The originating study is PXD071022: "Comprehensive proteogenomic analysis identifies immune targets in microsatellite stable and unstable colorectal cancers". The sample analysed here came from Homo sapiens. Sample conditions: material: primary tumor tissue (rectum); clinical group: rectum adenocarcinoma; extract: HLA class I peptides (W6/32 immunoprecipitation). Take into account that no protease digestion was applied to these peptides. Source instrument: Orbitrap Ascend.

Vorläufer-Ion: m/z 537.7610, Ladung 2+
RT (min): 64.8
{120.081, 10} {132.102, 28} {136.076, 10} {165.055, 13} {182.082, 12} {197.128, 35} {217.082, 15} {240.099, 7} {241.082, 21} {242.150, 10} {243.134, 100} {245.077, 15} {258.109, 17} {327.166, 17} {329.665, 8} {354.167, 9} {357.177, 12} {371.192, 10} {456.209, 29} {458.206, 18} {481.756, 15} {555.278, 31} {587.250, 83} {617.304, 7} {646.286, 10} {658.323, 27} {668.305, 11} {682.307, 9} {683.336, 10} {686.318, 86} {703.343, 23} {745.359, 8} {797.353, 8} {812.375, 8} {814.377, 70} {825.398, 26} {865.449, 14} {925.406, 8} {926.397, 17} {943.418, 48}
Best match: MPTQEVQEL
Probability correct: 95%
Modified residues: none
Precursor error: +1.1 ppm
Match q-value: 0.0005
Source protein: WD repeat and SOCS box-containing protein 1 (WSB1, Q9Y6I7)
Protein positions: 399-407
Precursor neutral mass: 1073.507 Da
Order not fixed by the main ion series: M1-Q4
Fragment ions:
- y1, 132.102
- internal QE-H2O, 240.099
- y2-H2O, 243.134
- internal QE, 258.109
- internal PTQ, 327.166
- internal QEV, 357.177
- y3-H2O, 371.192
- internal PTQE, 456.209
- b4, 458.206
- internal PTQEV, 555.278
- b5, 587.250
- a6, 658.323
- b6-H2O, 668.305
- internal PTQEVQ, 683.336
- b6, 686.318
- b7-NH3, 797.353
- b7, 814.377
- b8-H2O, 925.406
- b8-NH3, 926.397
- b8, 943.418